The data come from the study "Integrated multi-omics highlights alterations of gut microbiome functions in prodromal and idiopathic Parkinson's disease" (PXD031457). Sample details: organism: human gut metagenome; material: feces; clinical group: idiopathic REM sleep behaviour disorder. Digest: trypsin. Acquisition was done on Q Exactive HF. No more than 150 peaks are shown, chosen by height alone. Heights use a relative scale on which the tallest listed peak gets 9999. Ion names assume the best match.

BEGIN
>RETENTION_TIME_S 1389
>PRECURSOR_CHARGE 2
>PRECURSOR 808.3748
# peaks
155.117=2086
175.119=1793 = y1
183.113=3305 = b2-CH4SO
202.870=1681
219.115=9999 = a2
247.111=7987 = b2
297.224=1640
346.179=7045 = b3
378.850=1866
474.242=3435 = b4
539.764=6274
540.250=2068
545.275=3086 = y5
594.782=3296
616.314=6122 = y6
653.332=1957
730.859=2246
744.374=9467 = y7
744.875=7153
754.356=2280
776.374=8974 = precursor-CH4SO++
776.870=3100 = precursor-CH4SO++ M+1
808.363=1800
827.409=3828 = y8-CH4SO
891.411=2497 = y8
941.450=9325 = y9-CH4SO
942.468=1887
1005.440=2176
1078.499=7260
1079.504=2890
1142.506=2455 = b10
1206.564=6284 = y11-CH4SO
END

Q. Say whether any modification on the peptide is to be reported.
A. Yes. Modification entry: oxidation on M1 and oxidation on M7.

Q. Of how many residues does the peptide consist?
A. A total of 14 residues.

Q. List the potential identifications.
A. {"M[Oxidation]VVQHNM[Oxidation]QAANANR": "secure, 99%"}

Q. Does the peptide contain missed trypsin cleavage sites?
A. Missed sites: 0.

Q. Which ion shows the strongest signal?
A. What appears at m/z 219.115 is a2, namely the first 2 residues (MV), charge 1+, minus CO.

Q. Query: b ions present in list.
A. b2, b3, b4 and b10.